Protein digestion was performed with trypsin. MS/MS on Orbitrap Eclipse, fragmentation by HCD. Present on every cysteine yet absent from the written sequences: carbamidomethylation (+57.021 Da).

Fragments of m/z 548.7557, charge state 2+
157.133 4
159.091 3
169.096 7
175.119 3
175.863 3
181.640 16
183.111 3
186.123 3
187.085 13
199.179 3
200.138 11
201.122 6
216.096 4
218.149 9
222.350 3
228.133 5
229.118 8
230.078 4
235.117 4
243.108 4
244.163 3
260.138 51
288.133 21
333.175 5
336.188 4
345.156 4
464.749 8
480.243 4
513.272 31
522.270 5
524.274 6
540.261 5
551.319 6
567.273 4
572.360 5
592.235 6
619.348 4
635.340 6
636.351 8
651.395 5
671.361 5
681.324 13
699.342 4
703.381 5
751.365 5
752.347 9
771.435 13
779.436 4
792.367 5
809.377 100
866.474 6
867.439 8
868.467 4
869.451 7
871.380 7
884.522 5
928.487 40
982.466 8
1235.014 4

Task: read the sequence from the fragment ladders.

The precursor is at m/z 548.7557, its charge is 2+, and its neutral mass is 1095.497 Da.

Start at 19.018 (water plus a proton) and follow the y series from the C-terminus:
y2 218.149: +199.131 = perhaps A + K (order unknown)
y3 333.175: +115.026 = D
y4 480.243: +147.068 = F
y5 567.273: +87.030 = S
y6 681.324: +114.051 = N
y7 752.347: +71.023 = A
y8 809.377: +57.030 = G
Final y -> MH+: 287.13 = perhaps M + R, or T + W (order unknown)

b fragments, read from the N-terminus, starting with one proton (1.007):
b2 288.133: +287.126 = perhaps M + R, or T + W (order unknown)
b3 345.156: +57.023 = G

Result: [gap 287.126]GANSFD[gap 199.131], incomplete where a mass is shown.

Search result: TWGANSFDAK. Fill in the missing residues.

287.126 Da is TW, whose residues add up to 287.127.
199.131 Da is AK, whose residues add up to 199.132.
The peptide's calculated mass is 1095.499 Da.

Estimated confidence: near certain, 99%
Peak assignments: y2 = 218.149; y3 = 333.175; y4 = 480.243; y5 = 567.273; y6 = 681.324; y7 = 752.347; y8 = 809.377; b2 = 288.133; b3 = 345.156; y2-H2O = 200.138; y2-NH3 = 201.122; a2 = 260.138; internal-GAN = 243.108; immonium W = 159.091